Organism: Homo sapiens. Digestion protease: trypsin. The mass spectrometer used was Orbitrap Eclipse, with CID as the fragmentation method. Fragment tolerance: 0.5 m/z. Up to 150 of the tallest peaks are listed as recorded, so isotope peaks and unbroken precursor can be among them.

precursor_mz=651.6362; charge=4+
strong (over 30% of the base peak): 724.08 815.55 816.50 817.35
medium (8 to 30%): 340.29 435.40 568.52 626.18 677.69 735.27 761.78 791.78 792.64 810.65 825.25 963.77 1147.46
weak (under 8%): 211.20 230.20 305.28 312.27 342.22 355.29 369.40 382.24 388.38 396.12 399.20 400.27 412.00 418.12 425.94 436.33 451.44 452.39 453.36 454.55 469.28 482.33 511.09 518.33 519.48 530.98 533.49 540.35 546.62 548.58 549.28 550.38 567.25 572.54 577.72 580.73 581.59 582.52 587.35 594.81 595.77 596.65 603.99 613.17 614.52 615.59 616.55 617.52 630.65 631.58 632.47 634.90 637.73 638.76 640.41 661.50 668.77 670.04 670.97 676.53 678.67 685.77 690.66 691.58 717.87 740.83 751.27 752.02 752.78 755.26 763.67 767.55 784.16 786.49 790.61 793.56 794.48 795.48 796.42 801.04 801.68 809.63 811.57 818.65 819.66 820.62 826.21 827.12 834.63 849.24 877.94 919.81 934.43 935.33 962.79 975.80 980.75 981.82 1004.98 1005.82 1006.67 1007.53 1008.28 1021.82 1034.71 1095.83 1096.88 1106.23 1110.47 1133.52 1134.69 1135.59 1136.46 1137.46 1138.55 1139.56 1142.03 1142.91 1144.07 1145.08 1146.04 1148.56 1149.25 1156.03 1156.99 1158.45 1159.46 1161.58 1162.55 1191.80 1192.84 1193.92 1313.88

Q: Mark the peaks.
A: y3 +LFR at 435.40 | y8^2+ at 677.69 | y9^2+ +D at 735.27 | y10^2+ +D at 792.64 | b5^2+ at 568.52 | b6^2+ +D at 626.18 | b11^3+ at 724.08 | b12^3+ +L at 761.78 | b13^3+ +F at 810.65 | y3 isotope at 436.33

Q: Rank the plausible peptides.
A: [TMTpro]-K[TMTpro]IGLDDEEK[TMTpro]LDLFR
Confidence: 99%

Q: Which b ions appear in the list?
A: b5, b6, b11, b12 and b13.

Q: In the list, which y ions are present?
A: y3, y8, y9 and y10.

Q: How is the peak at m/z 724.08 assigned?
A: The ion observed at m/z 724.08 is b11^3+. It represents the first 11 residues (KIGLDDEEKLD), charge 3+.